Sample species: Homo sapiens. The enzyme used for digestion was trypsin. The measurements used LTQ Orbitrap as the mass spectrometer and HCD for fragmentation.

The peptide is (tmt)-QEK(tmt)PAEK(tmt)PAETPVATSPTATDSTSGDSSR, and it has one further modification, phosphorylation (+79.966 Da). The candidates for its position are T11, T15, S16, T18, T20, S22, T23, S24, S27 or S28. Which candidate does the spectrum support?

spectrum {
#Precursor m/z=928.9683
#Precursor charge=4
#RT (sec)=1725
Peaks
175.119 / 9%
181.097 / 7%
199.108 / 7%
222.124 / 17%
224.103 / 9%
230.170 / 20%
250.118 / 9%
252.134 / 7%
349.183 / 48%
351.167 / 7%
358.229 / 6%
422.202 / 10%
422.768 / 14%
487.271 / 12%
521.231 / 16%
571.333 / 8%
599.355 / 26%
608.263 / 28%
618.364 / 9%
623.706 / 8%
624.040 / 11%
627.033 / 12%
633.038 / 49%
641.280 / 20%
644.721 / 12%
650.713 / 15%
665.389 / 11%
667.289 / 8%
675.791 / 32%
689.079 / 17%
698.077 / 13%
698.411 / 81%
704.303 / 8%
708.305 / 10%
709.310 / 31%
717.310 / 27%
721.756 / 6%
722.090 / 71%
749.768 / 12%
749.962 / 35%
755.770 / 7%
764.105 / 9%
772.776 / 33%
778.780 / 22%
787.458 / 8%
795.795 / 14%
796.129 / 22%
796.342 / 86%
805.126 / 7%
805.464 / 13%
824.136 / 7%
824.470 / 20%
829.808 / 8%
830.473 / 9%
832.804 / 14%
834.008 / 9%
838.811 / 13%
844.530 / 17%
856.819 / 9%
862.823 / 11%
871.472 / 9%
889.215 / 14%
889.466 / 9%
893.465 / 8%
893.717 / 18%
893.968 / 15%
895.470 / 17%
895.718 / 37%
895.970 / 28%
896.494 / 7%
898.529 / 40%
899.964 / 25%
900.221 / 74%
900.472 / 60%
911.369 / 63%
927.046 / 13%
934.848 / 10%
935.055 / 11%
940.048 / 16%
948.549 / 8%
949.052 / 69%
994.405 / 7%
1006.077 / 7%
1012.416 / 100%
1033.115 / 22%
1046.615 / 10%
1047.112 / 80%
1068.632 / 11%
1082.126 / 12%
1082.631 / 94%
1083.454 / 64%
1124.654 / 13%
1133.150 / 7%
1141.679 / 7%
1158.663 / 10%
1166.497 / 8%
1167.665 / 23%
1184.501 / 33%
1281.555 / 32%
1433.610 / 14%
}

The site is S16, and the peptide is written (tmt)-QEK(tmt)PAEK(tmt)PAETPVATS(ph)PTATDSTSGDSSR. Judged by b15^3+ at 755.770 and b15^2+ at 1133.150, the fit is to S16 and not to T15. On the basis of y13^2+ at 641.280, y12 at 1184.501 and y13 at 1281.555, the site that fits is S16, not T18. Putting the modification on S16 matches y10 at 1012.416, y11 at 1083.454 and y12 at 1184.501; putting it on T20 does not.

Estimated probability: 0.98
Annotated peaks: 175.119 [y1]; 181.097 [int(TP-H2O)]; 199.108 [int(TP)]; 230.170 [whole tag]; 349.183 [y3]; 358.229 [b1]; 422.768 [b3^2+]; 487.271 [b2]; 521.231 [y5]; 571.333 [b6^2+]; 599.355 [b10^3+]; 608.263 [y6]; 633.038 [b11^3+]; 641.280 [y13^2+]; 665.389 [b12^3+]; 675.791 [y14-H3PO4^2+]; 698.411 [b13^3+]; 709.310 [y7]; 722.090 [b14^3+]; 749.962 [b7^2+]; 755.770 [b15^3+]; 796.342 [y8]; 834.008 [b9^2+]; 844.530 [b3]; 898.529 [b10^2+]; 911.369 [y9]; 940.048 [b11-H2O^2+]; 949.052 [b11^2+]; 994.405 [y10-H2O]; 1012.416 [y10]; 1047.112 [b13^2+]; 1082.631 [b14^2+]; 1083.454 [y11]; 1133.150 [b15^2+]; 1166.497 [y12-H2O]; 1167.665 [b16-H3PO4^2+]; 1184.501 [y12]; 1281.555 [y13]